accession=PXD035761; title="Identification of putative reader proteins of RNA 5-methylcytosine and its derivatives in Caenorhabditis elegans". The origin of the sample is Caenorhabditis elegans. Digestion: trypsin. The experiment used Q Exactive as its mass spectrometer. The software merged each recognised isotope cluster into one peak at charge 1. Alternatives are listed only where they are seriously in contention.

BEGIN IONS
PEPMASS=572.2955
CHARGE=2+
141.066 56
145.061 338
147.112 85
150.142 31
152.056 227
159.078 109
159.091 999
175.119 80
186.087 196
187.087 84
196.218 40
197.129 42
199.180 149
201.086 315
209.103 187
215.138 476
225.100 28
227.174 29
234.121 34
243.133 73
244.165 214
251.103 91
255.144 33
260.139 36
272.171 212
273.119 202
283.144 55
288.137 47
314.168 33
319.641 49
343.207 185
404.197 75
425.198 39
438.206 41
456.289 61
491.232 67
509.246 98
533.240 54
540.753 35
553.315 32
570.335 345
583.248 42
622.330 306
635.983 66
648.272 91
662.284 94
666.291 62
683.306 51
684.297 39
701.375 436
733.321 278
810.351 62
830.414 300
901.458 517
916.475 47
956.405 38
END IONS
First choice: ELAEMNLAPR
Probability: 0.99
Cleavages seen: 8 of 9 | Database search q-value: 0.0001 | Measured neutral mass: 1142.576 Da
What each peak is:
- y_1, 175.119
- y_2, 272.171
- y_3, 343.207
- y_4, 456.289
- y_5, 570.335
- y_6, 701.375
- y_7, 830.414
- y_8, 901.458
- b_2, 243.133
- b_3, 314.168
- y_2-NH3, 255.144
- y_5-NH3, 553.315
- b_4-H2O, 425.198
- a_2, 215.138